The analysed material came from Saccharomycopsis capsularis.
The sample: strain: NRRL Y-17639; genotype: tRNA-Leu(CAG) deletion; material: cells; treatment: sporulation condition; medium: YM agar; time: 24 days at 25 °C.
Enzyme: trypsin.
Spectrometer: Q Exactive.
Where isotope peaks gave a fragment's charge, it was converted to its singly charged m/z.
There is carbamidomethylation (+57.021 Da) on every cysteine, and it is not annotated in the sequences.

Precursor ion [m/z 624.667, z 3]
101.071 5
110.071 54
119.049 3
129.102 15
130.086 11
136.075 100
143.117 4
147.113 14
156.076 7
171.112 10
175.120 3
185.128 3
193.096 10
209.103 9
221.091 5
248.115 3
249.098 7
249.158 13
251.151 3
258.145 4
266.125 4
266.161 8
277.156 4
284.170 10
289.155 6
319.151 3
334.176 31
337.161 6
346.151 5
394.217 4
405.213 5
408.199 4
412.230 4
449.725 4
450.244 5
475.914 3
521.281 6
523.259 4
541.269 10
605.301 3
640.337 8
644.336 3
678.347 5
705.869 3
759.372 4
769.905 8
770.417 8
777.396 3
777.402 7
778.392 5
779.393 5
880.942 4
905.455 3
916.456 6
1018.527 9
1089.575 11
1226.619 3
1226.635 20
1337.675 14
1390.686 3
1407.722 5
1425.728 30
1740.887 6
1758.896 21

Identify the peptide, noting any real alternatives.
IGYIAQHALQHVEQHK (confidence 99%)

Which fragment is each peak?
  147.113 y1+
  284.170 y2+
  412.230 y3+
  541.269 y4+
  640.337 y5+
  777.402 y6+
  905.455 y7+
  1018.527 y8+
  1089.575 y9+
  1226.635 y10+
  1425.728 y12+
  769.905 y13++
  1758.896 y15+
  171.112 b2+
  334.176 b3+
  129.102 y1-H2O+
  130.086 y1-NH3+
  266.161 y2-H2O+
  394.217 y3-H2O+
  523.259 y4-H2O+
  605.301 y10-NH3++
  1337.675 y11-NH3+
  1407.722 y12-H2O+
  1740.887 y15-H2O+
  143.117 a2+
  185.128 IA internal
  193.096 GY-CO internal
  209.103 HA internal
  221.091 GY internal
  249.158 YI-CO internal
  266.125 QH internal
  277.156 YI internal
  337.161 AQH internal
  405.213 GYIA internal
  408.199 AQHA internal
  450.244 IAQH internal
  101.071 imm. Q
  110.071 imm. H
  136.075 imm. Y

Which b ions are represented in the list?
b2 and b3.

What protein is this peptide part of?
New1 protein (DASC09_042930, A0AAV5QQ97, Saccharomycopsis crataegensis), residues 862 to 877.

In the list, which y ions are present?
y1, y2, y3, y4, y5, y6, y7, y8, y9, y10, y12, y13 and y15.

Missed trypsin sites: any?
There are none.